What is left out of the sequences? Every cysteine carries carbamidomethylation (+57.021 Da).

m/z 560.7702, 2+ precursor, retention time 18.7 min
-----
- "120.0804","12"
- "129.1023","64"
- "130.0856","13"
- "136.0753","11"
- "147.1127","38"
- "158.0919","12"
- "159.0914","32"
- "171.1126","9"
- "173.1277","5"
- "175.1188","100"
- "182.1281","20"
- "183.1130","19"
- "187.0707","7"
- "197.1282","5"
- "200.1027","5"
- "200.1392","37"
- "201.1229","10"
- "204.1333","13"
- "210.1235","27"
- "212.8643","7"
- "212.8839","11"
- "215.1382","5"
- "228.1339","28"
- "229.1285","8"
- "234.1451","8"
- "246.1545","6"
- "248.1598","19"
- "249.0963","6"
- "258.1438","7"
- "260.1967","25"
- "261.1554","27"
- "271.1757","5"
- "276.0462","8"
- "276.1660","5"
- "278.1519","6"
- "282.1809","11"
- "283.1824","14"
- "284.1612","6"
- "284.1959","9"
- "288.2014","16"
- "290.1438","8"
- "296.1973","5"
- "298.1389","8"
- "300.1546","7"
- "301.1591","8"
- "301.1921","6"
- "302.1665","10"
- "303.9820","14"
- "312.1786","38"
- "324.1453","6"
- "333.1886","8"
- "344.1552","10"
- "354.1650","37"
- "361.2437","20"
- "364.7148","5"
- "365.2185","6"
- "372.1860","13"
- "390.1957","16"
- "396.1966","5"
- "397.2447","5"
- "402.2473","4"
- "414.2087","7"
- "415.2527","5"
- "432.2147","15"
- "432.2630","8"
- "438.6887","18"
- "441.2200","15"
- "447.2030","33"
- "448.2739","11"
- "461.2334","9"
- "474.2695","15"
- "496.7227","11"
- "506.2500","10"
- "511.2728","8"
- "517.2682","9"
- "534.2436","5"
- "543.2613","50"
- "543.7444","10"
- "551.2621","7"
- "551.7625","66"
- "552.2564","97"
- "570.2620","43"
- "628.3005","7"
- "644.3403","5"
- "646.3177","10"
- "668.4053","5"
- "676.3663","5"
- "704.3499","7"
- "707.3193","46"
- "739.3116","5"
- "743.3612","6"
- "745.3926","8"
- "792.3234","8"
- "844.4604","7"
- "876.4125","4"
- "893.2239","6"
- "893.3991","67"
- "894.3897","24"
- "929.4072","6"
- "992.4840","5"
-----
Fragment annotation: 175.1188 = y1, 312.1786 = y2, 441.2200 = y3, 570.2620 = y4, 707.3193 = y5, 354.1650 = y5++, 893.3991 = y6, 447.2030 = y6++, 228.1339 = b2, 414.2087 = b3, 158.0919 = y1-NH3, 438.6887 = y6-NH3++, 210.1235 = b2-H2O, 534.2436 = b4-NH3, 792.3234 = b6-NH3, 200.1392 = a2, 551.7625 = precursor-H2O++, 552.2564 = precursor-NH3++, 324.1453 = WH internal, 159.0914 = Imm-W
Top hit: QVWHEEHR
Conf.: 0.99
Theoretical neutral mass: 1119.5210 Da
Precursor mass error: +4.3 ppm
Observed mass: 1119.526 Da
Specificity: one end was not made by the enzyme
Order not shown by the fragments: Q1-V2

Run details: The biological material was derived from Homo sapiens. The protein sample was treated with trypsin for digestion. Fragment spectra were generated by HCD and measured on Q Exactive HF.